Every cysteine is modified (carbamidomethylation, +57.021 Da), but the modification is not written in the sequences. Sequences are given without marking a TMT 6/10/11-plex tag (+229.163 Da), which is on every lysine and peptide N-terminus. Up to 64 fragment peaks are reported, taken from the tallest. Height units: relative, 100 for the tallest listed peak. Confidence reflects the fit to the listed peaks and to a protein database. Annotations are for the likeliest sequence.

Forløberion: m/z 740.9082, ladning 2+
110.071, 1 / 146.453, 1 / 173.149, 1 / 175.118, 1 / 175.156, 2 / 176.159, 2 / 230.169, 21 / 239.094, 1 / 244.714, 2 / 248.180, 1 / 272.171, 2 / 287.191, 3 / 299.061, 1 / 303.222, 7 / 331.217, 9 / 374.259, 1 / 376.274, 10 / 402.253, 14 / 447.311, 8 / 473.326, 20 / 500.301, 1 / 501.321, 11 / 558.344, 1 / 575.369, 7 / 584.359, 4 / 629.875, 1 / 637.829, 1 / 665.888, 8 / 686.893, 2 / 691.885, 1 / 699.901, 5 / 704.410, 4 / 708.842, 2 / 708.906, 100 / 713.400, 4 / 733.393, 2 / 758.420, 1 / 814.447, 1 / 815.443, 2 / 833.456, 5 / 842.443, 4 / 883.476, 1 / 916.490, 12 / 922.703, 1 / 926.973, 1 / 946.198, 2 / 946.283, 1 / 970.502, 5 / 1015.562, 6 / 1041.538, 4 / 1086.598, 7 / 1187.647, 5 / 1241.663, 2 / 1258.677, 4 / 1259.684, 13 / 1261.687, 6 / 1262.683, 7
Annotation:
- 230.169: tag ion
- 303.222: a1
- 331.217: b1
- 374.259: a2
- 376.274: y1
- 402.253: b2
- 447.311: y2
- 473.326: a3
- 501.321: b3
- 558.344: y3-NH3
- 575.369: y3
- 584.359: b4-CH4SO
- 704.410: y4
- 708.906: parent-CH4SO++
- 713.400: b5-CH4SO
- 815.443: y5-H2O
- 833.456: y5
- 842.443: b6-CH4SO
- 916.490: y6-CH4SO
- 970.502: b7-CH4SO
- 1015.562: y7-CH4SO
- 1041.538: b8-CH4SO
- 1086.598: y8-CH4SO
Best candidate: TAVM[Oxidation]EEQAK (very strong, 99%)
Calculated monoisotopic mass: 1479.8009 Da | Precursor error: +0.7 ppm | Share of listed intensity explained: 75% | Backbone bonds with an ion: 8 of 8 | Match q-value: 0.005

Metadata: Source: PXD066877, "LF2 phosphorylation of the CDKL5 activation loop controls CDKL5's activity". Species sampled: Chlamydomonas reinhardtii. Conditions of this sample: method: TMT 6-plex, Q Exactive Plus. The sample was digested using trypsin. The spectra were recorded with HCD fragmentation.